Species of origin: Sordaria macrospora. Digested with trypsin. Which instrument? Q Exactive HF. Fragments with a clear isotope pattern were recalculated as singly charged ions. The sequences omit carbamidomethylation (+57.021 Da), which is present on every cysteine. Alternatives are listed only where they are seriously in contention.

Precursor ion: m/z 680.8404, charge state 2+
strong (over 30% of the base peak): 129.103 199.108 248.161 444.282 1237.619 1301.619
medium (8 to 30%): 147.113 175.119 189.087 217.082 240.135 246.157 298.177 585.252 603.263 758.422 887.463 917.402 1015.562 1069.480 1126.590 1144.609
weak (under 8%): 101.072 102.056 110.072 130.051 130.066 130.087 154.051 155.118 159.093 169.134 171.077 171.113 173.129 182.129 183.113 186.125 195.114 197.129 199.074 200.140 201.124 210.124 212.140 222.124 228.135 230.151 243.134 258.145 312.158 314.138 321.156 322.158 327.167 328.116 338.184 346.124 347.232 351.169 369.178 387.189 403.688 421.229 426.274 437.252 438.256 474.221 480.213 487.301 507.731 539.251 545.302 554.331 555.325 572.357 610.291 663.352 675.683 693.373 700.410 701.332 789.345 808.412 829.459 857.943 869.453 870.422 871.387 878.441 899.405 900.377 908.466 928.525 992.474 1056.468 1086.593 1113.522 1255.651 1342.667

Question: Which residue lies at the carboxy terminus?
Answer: That is lysine (K).

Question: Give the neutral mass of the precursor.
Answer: The calculation (m/z − 1.00728) × 2 returns 1359.666 Da.

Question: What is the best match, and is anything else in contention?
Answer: SEEKEWQPVTK
Posterior probability: 99%

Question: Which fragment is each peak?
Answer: y4 (444.282); y1-H2O (129.103); y2 (248.161); y8 (1015.562); y7 (887.463); b2 (217.082); int. EK-H2O (240.135); b7 (917.402); a2 (189.087); y6 (758.422); y9 (1144.609); b5 (603.263); y1 (147.113); y9-H2O (1126.590); b5-H2O (585.252); int. PVT (298.177); y2-H2O (230.151); int. PV-CO (169.134); b3 (346.124); y1-NH3 (130.087); int. EK (258.145); b9 (1113.522); b6 (789.345); int. VT-H2O (183.113); int. EEK-H2O (369.178); int. PV (197.129); b7-NH3 (900.377); y5-H2O (554.331); b4 (474.221); int. VT-CO (173.129); y3 (347.232); Q immonium (101.072); y7-H2O (869.453); y4-H2O (426.274); int. EEK (387.189); W immonium (159.093); b8++ (507.731); E immonium (102.056); b3-H2O (328.116); b2-H2O (199.074); int. VT (201.124)

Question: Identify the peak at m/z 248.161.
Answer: m/z 248.161 is y2: the last 2 residues (TK), charge 1+.